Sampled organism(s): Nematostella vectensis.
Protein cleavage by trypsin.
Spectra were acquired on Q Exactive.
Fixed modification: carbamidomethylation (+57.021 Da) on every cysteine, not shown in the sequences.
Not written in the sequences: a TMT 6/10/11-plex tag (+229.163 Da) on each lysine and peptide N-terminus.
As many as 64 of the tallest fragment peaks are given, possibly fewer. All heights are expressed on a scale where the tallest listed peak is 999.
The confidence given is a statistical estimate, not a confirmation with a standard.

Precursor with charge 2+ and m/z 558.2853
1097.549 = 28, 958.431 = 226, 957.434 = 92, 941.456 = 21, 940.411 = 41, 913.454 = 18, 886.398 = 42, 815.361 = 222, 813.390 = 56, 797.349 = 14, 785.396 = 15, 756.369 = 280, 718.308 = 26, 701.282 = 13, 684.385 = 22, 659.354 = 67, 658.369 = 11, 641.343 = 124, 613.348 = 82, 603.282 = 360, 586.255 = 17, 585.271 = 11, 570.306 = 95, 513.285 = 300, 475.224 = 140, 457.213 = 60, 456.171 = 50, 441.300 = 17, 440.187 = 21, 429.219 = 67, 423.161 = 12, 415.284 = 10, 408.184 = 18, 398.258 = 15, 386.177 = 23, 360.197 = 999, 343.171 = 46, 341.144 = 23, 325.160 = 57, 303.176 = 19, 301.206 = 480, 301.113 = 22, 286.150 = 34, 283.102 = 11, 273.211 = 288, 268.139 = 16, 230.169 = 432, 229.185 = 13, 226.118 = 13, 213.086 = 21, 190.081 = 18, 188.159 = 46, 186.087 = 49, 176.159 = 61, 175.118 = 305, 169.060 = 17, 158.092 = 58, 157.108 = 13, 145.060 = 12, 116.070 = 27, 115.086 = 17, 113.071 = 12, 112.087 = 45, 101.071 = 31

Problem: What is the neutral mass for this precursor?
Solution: 1114.556 Da, found by subtracting 1.00728 from the m/z and multiplying the difference by 2.

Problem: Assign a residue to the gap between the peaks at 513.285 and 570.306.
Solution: Gap of 57.021 observed, consistent with residue mass 57.021 for glycine (G).

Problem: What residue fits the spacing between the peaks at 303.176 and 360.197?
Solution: Between the peaks lies a gap of 57.021, matching glycine (G), for which the residue mass is 57.021.

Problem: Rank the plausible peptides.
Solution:
1. APDGAN[+0.9840]GQR	99%

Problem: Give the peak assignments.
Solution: imm Q = 101.071; imm R-NH3 = 112.087; y1-H2O = 157.108; y1-NH3 = 158.092; y1 = 175.118; GQ internal = 186.087; PD internal = 213.086; cleaved tag = 230.169; a1 = 273.211; y2-NH3 = 286.150; N[+0.9840]GQ internal = 301.113; b1 = 301.206; y2 = 303.176; PDGA internal = 341.144; y3-NH3 = 343.171; y3 = 360.197; b2 = 398.258; y8++ = 408.184; PDGAN[+0.9840] internal = 456.171; y4-H2O = 457.213; y4 = 475.224; b3 = 513.285; b4 = 570.306; y6-NH3 = 586.255; y6 = 603.282; a5 = 613.348; b5 = 641.343; y7-NH3 = 701.282; y7 = 718.308; b6 = 756.369; a7 = 785.396; y8-H2O = 797.349; b7 = 813.390; y8 = 815.361; a8 = 913.454; b8 = 941.456

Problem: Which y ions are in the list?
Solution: y1, y2, y3, y4, y6, y7 and y8.

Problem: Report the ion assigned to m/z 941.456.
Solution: It is b8 at m/z 941.456: the first 8 residues (APDGANGQ), charge 1+.